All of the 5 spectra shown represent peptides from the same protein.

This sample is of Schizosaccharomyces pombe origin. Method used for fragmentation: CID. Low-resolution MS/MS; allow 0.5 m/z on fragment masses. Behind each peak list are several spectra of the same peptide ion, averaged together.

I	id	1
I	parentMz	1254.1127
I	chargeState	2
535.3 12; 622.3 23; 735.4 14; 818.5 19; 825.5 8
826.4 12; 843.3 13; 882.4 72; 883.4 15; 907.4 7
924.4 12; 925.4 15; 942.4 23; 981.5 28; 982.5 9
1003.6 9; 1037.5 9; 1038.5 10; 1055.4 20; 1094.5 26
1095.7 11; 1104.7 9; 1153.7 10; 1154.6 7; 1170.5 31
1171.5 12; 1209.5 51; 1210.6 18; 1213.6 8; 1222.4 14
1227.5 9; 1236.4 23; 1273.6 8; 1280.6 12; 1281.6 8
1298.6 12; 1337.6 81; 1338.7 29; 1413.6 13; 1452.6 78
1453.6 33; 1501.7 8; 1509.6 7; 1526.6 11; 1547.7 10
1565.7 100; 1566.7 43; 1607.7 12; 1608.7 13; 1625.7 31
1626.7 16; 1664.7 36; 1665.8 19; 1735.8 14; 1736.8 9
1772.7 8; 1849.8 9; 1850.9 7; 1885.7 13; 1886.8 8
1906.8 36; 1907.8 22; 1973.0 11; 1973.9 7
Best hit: AEVSDVGNAVLDGADLVM(+15.99)LSGETTK [near certain]
Peak assignments:
y5	535.3
y6	622.3
y7	735.4
y8	882.4
y9	981.5
y10	1094.5
y11	1209.5
y12	1280.6
y13	1337.6
y14	1452.6
y15	1565.7
y16	1664.7
y17	1735.8
y18	1849.8
y19	1906.8
y20 2+	1003.6
y22 2+	1104.7
b9	843.3
b10	942.4
b11	1055.4
b12	1170.5
b13	1227.5
b14	1298.6
b15	1413.6
b16	1526.6
b17	1625.7
b18	1772.7
b20	1973.0
y15-H2O	1547.7
b9-H2O	825.5
b9-NH3	826.4
b10-H2O	924.4
b10-NH3	925.4
b11-H2O	1037.5
b11-NH3	1038.5
b16-NH3	1509.6
b17-H2O	1607.7
y8 isotope	883.4
y9 isotope	982.5
y10 isotope	1095.7
b12 isotope	1171.5
y11 isotope	1210.6
y12 isotope	1281.6
y13 isotope	1338.7
y14 isotope	1453.6
y15 isotope	1566.7
b17 isotope	1626.7
y16 isotope	1665.8
y17 isotope	1736.8
y18 isotope	1850.9
y19 isotope	1907.8
b20 isotope	1973.9

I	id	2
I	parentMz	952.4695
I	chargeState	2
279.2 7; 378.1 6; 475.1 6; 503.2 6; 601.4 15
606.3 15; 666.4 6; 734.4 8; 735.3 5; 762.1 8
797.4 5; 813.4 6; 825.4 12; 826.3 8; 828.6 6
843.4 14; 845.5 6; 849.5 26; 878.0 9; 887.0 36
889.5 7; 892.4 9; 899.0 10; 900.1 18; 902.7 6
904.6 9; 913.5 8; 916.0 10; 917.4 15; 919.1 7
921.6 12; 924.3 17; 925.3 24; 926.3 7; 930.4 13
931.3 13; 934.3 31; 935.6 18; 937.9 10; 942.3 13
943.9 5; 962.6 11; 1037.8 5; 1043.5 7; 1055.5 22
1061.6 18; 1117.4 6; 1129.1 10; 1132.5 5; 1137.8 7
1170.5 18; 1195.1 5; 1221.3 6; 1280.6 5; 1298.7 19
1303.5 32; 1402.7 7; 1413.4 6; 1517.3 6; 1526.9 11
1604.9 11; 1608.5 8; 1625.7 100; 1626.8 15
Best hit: AEVSDVGNAVLDGADLVM(+15.99)L [near certain]
Peak assignments:
y2	279.2
y3	378.1
y5	606.3
y7	734.4
y8	849.5
y9	962.6
y10	1061.6
y11	1132.5
y13	1303.5
y14	1402.7
y16	1604.9
b6	601.4
b9	843.4
b10	942.3
b11	1055.5
b12	1170.5
b14	1298.7
b16	1526.9
b17	1625.7
y10-H2O	1043.5
b9-H2O	825.4
b10-H2O	924.3
b10-NH3	925.3
b14-H2O	1280.6
b10-NH3 isotope	926.3
b17 isotope	1626.8

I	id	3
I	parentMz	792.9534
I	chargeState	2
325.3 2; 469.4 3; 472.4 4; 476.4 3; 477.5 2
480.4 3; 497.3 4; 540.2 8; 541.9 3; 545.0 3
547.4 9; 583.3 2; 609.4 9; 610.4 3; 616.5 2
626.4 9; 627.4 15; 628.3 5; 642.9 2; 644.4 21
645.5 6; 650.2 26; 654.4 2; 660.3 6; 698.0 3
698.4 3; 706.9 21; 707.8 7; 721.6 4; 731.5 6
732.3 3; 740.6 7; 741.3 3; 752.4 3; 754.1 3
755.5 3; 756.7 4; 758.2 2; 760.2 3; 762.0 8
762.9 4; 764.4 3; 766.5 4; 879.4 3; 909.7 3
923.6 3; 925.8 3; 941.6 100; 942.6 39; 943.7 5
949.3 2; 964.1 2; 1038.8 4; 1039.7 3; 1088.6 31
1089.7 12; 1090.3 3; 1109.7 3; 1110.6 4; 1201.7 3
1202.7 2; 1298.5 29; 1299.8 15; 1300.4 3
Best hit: ATNPLFPLAIALDTK [near certain]
Peak assignments:
y4	476.4
y5	547.4
y6	660.3
y7	731.5
y9	941.6
y10	1088.6
y11	1201.7
y12 2+	650.2
y13 2+	706.9
b5	497.3
b6	644.4
b7	741.3
b10	1038.8
b11	1109.7
y9-H2O	923.6
b5-NH3	480.4
b6-H2O	626.4
b6-NH3	627.4
a5	469.4
a6	616.5
b6-NH3 isotope	628.3
b6 isotope	645.5
y9 isotope	942.6
b10 isotope	1039.7
y10 isotope	1089.7
y11 isotope	1202.7

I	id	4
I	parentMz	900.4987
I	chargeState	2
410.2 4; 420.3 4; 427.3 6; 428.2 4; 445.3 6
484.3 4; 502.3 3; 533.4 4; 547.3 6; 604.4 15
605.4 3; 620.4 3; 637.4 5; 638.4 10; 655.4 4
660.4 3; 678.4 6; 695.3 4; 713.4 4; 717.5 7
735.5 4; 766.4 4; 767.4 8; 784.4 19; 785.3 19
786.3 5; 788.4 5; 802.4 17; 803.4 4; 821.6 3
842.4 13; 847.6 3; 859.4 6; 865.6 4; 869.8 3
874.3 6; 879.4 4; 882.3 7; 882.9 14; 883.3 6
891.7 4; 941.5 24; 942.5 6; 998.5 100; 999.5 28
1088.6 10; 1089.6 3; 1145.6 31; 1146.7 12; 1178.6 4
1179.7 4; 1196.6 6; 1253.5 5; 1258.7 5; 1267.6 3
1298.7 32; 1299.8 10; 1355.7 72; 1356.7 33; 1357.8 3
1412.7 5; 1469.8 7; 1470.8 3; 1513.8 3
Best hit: ASATNPLFPLAIALDTKG [near certain]
Peak assignments:
y4	420.3
y5	533.4
y6	604.4
y7	717.5
y8	788.4
y10	998.5
y11	1145.6
y12	1258.7
y13	1355.7
y13 2+	678.4
y14	1469.8
y14 2+	735.5
y16 2+	821.6
b5	445.3
b7	655.4
b8	802.4
b12	1196.6
b13	1267.6
b5-H2O	427.3
b7-H2O	637.4
b7-NH3	638.4
b8-H2O	784.4
b9-NH3	882.3
b12-H2O	1178.6
y6 isotope	605.4
b8 isotope	803.4
y10 isotope	999.5
y11 isotope	1146.7
y13 isotope	1356.7
y14 isotope	1470.8

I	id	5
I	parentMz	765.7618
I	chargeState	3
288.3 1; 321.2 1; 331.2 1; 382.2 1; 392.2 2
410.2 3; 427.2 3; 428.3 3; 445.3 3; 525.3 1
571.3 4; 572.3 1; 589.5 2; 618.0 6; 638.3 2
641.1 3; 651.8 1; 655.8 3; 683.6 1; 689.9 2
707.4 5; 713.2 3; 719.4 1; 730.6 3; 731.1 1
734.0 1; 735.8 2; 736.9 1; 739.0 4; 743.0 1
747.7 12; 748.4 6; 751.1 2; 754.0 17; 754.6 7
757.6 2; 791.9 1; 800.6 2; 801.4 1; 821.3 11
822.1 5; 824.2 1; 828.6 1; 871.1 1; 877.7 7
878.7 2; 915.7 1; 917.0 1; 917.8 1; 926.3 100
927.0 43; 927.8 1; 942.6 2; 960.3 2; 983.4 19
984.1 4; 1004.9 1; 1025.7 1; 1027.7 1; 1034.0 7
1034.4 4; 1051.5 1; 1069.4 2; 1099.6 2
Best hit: ASATNPLFPLAIALDTKGPEIR [near certain]
Peak assignments:
y5	571.3
y7	800.6
y14 2+	747.7
y15 2+	821.3
y16 2+	877.7
y17 2+	926.3
y17 3+	618.0
y18 2+	983.4
y19 2+	1034.0
y20 2+	1069.4
b5	445.3
b15 2+	748.4
b5-H2O	427.2
b7-NH3	638.3
y5 isotope	572.3
y7 isotope	801.4

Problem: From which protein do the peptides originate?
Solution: Pyruvate kinase (pyk1, Q10208).

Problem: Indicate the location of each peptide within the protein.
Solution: ASATNPLFPLAIALDTKG (77-94), ASATNPLFPLAIALDTKGPEIR (77-98), ATNPLFPLAIALDTK (79-93), AEVSDVGNAVLDGADLVML (320-338), AEVSDVGNAVLDGADLVMLSGETTK (320-344).

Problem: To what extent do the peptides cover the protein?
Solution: 47 of 509 residues; coverage 9%.